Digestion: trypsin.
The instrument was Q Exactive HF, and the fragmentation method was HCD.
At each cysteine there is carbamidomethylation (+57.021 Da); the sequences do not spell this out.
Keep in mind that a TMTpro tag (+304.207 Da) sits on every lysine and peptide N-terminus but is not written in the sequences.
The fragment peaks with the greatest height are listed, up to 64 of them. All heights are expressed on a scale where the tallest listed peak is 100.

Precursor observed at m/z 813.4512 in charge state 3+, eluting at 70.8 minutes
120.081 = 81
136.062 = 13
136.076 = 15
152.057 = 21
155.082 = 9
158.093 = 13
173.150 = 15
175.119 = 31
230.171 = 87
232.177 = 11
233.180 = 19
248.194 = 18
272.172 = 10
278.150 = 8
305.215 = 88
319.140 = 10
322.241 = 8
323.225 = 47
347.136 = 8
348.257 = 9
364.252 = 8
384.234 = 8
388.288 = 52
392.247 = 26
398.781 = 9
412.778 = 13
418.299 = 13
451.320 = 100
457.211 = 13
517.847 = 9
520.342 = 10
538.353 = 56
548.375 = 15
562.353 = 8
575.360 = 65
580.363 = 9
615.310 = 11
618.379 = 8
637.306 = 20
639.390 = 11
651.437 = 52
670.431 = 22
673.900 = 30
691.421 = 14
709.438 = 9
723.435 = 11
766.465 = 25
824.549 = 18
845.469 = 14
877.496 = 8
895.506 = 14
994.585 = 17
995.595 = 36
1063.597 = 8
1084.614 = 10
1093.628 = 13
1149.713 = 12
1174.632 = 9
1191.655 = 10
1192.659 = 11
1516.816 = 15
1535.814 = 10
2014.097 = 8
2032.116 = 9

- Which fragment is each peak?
  y1 451.320
y2 538.353
y3 651.437
y4 766.465
y5 895.506
b1 392.247
b2 824.549
b2^2+ 412.778
b4^2+ 517.847
b5 1149.713
b5^2+ 575.360
b6^2+ 639.390
y2-18 520.342
y5-18 877.496
y7-98 1063.597
y8-98 1191.655
y11-98 1516.816
b7-98^2+ 673.900
b8-98^2+ 723.435
b10-98^2+ 845.469
a1 364.252
intact tag 305.215
y8-98 M+1 1192.659

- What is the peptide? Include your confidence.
  1) SKPLDQS(ph)VEDLSK	0.99

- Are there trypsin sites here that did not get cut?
  No.

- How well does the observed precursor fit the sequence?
  The deviation from the calculated m/z of 813.4502 is +1.3 ppm.

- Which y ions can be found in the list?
  y1, y2, y3, y4 and y5.

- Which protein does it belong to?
  Formin-like protein 1 (Fmnl1, Q9JL26), residues 178 to 190.